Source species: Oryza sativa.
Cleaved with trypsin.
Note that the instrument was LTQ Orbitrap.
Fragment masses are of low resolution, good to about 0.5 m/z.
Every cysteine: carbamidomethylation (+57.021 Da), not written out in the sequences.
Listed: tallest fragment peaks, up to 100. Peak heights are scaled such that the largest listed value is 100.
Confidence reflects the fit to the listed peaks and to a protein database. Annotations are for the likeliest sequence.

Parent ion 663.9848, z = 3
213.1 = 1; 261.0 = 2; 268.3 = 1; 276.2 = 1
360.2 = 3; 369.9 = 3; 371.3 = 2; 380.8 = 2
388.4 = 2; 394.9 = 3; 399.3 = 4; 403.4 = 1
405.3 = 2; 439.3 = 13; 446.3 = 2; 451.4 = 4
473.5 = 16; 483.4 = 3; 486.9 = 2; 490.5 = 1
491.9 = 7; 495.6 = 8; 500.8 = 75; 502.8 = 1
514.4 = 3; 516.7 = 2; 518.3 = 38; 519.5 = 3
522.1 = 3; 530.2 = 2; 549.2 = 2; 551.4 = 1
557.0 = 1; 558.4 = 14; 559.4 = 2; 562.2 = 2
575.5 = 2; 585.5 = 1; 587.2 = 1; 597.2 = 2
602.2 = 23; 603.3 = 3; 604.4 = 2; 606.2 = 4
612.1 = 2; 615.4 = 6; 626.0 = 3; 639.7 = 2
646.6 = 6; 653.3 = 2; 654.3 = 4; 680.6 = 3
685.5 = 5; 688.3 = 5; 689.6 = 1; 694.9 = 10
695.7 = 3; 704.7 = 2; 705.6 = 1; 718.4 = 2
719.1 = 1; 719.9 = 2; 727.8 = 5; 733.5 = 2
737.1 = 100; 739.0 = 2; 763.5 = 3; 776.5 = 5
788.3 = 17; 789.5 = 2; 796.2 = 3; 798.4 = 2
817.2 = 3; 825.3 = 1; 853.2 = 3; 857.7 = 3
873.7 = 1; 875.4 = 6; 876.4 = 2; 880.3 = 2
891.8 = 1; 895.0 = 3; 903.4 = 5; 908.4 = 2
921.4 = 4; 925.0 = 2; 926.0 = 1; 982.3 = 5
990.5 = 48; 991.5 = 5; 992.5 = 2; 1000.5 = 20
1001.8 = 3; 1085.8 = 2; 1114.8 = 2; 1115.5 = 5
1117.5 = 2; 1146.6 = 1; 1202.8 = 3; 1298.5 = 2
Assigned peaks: y3 +YTR at 439.3 | y4 +Y at 602.2 | y5 +W at 788.3 | y6 +D at 903.4 | y7 +P at 1000.5 | y7++ at 500.8 | y8 +D at 1115.5 | y8++ at 558.4 | y9++ +Y at 639.7 | y10++ +P at 688.3 | y11++ +P at 737.1 | b3 +FKE at 405.3 | b4 +L at 518.3 | b5 +P at 615.4 | b7 +PY at 875.4 | b8 +D at 990.5 | b11++ +PDW at 694.9 | b12++ +Y at 776.5 | y4 isotope at 603.3 | y5 isotope at 789.5 | b7 isotope at 876.4 | b8 isotope at 991.5
Interpretation: FKELPPYDPDWYYTR, probability 99%
PTMs: none; Bond coverage: 10 of 14; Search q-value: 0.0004; Measured neutral mass: 1988.933 Da; Order not shown by the fragments: F1-E3, Y13-R15